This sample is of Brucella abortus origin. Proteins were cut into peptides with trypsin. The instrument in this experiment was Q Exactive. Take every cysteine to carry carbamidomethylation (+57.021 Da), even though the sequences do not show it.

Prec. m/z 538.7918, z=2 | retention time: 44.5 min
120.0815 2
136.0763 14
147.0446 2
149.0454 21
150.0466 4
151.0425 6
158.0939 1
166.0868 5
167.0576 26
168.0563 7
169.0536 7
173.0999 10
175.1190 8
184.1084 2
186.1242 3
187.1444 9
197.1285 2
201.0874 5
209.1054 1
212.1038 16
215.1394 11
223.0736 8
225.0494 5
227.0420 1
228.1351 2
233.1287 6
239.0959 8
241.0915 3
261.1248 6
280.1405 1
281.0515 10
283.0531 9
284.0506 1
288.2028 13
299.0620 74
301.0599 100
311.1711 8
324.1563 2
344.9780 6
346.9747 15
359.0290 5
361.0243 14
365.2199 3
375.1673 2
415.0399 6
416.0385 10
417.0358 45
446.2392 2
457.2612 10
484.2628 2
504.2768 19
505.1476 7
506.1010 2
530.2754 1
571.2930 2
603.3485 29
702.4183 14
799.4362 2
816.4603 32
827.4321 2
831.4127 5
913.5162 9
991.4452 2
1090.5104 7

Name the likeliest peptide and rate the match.
YPNVVSEIR 0.99

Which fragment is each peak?
136.0763 Y immonium
158.0939 y1-NH3
175.1190 y1
233.1287 a2
261.1248 b2
288.2028 y2
311.1711 PNV internal
375.1673 b3
457.2612 y8(2+)
504.2768 y4
530.2754 precursor-NH3(2+)
603.3485 y5
702.4183 y6
799.4362 y7-NH3
816.4603 y7
913.5162 y8

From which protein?
Acetylornithine aminotransferase (argD, Q57F57), residues 322 to 330.

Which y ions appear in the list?
y1, y2, y4, y5, y6, y7 and y8.

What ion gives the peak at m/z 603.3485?
That's y5 at m/z 603.3485, in other words the last 5 residues (VSEIR), charge 1+.